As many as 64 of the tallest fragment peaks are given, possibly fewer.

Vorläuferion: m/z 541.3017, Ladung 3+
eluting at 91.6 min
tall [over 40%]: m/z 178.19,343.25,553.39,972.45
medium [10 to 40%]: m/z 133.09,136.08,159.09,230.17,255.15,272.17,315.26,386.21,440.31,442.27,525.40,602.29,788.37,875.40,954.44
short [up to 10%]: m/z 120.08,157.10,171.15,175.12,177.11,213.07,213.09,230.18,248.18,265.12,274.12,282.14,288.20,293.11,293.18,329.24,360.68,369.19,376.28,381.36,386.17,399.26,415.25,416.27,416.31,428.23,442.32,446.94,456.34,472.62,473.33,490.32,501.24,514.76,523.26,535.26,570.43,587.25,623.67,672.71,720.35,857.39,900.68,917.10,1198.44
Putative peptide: [+229.1629]-IPLPPSWTDNPR, 0.99
Share of listed intensity explained: 60% | Backbone bonds with an ion: 11 of 11 | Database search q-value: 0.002 | Protein match: Ankyrin-1 (ANK1, P16157) | Residues: 1149-1160 | Order taken from the database: none
Interpreted peaks:
159.09 immonium W
175.12 y1
230.17 whole tag
255.15 y2-NH3
272.17 y2
274.12 int(SW)
282.14 int(PPS)
315.26 a1
343.25 b1
369.19 y3-NH3
386.17 y6-NH3(2+)
386.21 y3
440.31 b2
501.24 y4
525.40 a3
535.26 y9(2+)
553.39 b3
587.25 int(PSWTD)
602.29 y5
788.37 y6
857.39 y7-H2O
875.40 y7
954.44 y8-H2O
972.45 y8

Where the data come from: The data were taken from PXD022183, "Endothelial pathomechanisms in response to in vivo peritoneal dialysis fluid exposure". The analysed material came from Homo sapiens. The digestion used trypsin. Fragment spectra were generated by HCD and measured on Q Exactive.